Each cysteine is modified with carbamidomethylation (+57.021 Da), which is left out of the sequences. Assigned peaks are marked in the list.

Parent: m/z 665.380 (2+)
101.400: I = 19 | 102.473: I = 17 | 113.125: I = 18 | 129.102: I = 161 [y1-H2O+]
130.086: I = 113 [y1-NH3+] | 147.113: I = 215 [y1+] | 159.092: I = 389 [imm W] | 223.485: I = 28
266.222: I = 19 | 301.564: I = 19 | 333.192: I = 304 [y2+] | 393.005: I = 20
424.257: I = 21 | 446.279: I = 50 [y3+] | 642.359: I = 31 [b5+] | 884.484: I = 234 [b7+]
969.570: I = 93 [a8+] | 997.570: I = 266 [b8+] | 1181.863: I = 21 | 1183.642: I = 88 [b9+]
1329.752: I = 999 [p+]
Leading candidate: RKVEELELWK
Probability correct: 90%
Chemical formula: C61H100N16O17 | Calculated monoisotopic mass: 1328.7452 Da | Matched intensity: 94% | Bonds covered: 4 of 9 | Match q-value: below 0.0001 | Precursor neutral mass: 1328.745 Da | Residues the ladder does not order: R1-E5, L6-E7

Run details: The sample was prepared from Nitrososphaera viennensis EN76. Sample conditions: strain: EN76; material: cells; treatment: copper limitation (TETA chelator); time: 13 days; extract: TRIzol protein extract. The sample was digested using trypsin. The spectra were recorded on Q Exactive Plus. The software merged each recognised isotope cluster into one peak at charge 1.